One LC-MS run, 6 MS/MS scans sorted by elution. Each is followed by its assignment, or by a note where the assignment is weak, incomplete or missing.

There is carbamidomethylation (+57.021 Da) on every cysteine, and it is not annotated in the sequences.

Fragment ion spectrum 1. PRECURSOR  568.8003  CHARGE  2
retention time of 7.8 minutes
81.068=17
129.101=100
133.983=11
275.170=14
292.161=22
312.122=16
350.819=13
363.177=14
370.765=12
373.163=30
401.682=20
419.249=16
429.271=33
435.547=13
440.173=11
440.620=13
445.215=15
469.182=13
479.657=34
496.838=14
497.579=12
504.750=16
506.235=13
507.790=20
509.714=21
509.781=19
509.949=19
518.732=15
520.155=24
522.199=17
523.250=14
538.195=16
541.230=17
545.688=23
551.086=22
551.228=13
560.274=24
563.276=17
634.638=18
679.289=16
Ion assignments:
y1-H2O	129.101
y2	275.170
y8++	504.750
Ranked matches: {"KFDDKEVQK": "high, 90%"}
PTMs: none
Theoretical neutral mass: 1135.5873 Da

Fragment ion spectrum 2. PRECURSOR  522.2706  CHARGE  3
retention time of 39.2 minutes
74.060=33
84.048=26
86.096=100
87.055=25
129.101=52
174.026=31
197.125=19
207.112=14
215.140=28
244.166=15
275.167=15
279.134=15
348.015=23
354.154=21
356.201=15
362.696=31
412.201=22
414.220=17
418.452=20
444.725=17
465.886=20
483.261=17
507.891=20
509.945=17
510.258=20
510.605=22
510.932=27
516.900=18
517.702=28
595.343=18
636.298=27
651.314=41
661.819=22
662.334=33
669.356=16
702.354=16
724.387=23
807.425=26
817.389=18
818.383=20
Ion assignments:
y1++	74.060
L/I immonium	86.096
N immonium	87.055
y1-H2O	129.101
a2	215.140
y2	275.167
b6-H2O++	362.696
y7++	412.201
b5-H2O	595.343
y5	651.314
b6-H2O	724.387
Ranked matches: {"ELEKLETANFDQK": "high, 90%"}
PTMs: none
Theoretical neutral mass: 1563.7781 Da

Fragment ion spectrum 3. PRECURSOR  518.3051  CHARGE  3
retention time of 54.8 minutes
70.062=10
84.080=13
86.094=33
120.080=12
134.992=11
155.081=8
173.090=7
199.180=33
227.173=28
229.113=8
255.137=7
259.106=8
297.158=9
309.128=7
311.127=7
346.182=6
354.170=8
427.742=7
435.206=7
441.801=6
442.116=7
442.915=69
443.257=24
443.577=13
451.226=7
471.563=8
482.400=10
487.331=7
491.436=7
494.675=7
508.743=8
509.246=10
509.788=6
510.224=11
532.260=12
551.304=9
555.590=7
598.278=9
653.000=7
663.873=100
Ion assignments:
P immonium	70.062
K-NH3 immonium	84.080
L/I immonium	86.094
a2	199.180
b2	227.173
int. PGAA	297.158
y13+++	442.915
y4	487.331
y13++	663.873
Ranked matches: {"ILPGAAATEIELAKR": "low, 60%"}

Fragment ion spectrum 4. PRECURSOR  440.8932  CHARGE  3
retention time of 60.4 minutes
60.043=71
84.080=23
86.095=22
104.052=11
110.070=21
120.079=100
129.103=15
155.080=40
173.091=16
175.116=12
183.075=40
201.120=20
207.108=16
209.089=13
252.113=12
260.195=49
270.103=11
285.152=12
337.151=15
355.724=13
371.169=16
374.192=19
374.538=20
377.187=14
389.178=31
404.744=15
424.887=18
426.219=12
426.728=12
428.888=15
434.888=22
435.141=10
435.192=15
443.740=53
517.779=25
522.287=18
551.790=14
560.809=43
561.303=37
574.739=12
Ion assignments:
K-NH3 immonium	84.080
L/I immonium	86.095
H immonium	110.070
F immonium	120.079
y1-H2O	129.103
a2	173.091
b2-H2O	183.075
y2	260.195
b3-H2O	270.103
p-H2O+++	434.888
b4	435.192
y8++	443.740
y4	522.287
y10-H2O++	551.790
Ranked matches: {"EASFGHGIFDIK": "high, 85%"}
PTMs: none
Theoretical neutral mass: 1319.6510 Da

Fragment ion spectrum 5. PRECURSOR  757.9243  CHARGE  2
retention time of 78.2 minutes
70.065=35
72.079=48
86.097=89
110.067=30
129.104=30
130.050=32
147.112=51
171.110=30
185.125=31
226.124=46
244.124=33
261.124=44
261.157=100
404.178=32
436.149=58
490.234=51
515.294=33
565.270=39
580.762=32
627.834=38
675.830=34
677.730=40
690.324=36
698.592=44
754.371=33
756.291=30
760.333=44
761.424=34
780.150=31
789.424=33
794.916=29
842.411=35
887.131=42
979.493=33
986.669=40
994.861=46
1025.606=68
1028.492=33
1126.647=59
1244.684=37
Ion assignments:
P immonium	70.065
V immonium	72.079
L/I immonium	86.097
y1-H2O	129.104
y1	147.112
b2	261.124
y2	261.157
b5	490.234
y9	1025.606
y10	1126.647
Ranked matches: {"YPAGTPLAWVVVNK": "high, 90%"}
PTMs: none
Theoretical neutral mass: 1513.8293 Da

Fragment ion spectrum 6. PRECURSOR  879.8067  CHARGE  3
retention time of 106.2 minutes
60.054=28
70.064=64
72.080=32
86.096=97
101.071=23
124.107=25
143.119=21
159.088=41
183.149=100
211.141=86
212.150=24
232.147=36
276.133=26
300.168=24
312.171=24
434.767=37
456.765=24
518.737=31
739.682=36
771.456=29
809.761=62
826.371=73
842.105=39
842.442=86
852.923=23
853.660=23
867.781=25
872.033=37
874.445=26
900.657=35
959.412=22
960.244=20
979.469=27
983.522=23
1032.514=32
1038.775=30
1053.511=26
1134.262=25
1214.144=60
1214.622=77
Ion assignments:
P immonium	70.064
V immonium	72.080
L/I immonium	86.096
Q immonium	101.071
a2	183.149
b2	211.141
y9-NH3++	518.737
y22+++	809.761
y7	826.371
y23+++	842.105
y23+++ iso1	842.442
y9	1053.511
y22++	1214.144
Ranked matches: {"LPPGPIPVPVFGNWLQVGDDLNHR": "low, 60%"}

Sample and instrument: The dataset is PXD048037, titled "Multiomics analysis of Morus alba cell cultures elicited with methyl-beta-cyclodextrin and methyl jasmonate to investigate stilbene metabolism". organism=Morus alba. Recorded for this sample: material: suspension culture cells; extract: total protein, phenol extraction, tryptic digest; time: 48 h. The digestion used trypsin. How were the spectra acquired? On 6550 iFunnel Q-TOF LC/MS, using CID.